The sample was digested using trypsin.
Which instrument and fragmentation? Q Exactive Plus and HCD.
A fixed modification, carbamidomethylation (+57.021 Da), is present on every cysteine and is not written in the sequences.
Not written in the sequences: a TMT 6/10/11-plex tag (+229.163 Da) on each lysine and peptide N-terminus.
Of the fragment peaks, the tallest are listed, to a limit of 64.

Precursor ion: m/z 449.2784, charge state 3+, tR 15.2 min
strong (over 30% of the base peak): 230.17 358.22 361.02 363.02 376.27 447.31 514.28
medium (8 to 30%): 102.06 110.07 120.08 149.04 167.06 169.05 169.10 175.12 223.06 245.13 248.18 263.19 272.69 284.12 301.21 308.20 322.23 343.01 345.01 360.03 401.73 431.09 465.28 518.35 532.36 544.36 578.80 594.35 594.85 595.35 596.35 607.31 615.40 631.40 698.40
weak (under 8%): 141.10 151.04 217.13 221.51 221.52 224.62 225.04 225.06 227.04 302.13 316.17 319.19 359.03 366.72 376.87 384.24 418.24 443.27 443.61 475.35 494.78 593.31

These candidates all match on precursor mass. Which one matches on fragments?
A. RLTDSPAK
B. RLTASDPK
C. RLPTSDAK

RLTDSPAK, candidate A. The b and y ion matches total 7 for A, 1 for B and 2 for C.

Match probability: 95%
Fragment assignments: 376.27 is y1; 447.31 is y2; 544.36 is y3; 272.69 is y3^2; 631.40 is y4; 358.22 is b4^2; 401.73 is b5^2; 698.40 is b4-NH3; 443.27 is p-H2O^3; 230.17 is intact tag; 443.61 is p-H2O^3 isotope